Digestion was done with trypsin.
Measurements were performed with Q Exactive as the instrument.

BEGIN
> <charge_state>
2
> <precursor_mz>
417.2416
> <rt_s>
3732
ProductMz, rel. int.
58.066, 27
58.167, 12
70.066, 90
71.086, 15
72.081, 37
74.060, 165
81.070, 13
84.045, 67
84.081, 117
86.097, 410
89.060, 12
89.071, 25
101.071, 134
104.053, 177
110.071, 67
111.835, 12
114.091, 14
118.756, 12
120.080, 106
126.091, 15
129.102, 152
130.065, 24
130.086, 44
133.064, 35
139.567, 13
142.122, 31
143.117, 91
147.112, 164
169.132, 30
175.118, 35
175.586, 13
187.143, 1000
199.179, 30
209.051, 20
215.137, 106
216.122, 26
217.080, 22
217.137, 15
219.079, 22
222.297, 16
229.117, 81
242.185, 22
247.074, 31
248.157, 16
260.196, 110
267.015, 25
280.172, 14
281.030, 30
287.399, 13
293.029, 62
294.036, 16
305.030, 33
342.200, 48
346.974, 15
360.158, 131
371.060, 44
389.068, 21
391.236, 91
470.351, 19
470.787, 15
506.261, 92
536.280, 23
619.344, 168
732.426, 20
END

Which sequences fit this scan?
TLIDMLK (99%)

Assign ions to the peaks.
74.060 a1; 84.081 immonium K-NH3; 86.097 immonium L/I; 104.053 immonium M; 129.102 y1-H2O; 130.086 y1-NH3; 147.112 y1; 187.143 a2; 215.137 b2; 219.079 int DM-CO; 229.117 int ID; 242.185 y2-H2O; 247.074 int DM; 260.196 y2; 342.200 int LID; 360.158 int IDM; 391.236 y3; 506.261 y4; 619.344 y5; 732.426 y6

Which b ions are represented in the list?
b2.

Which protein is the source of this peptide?
Methylaspartate mutase (NITMOv2_3302, A0A0K2GFF6), residues 422 to 428.

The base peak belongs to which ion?
The ion a2 gives the peak at m/z 187.143; it corresponds to the first 2 residues (TL), charge 1+, minus CO.

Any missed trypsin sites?
Count: 0.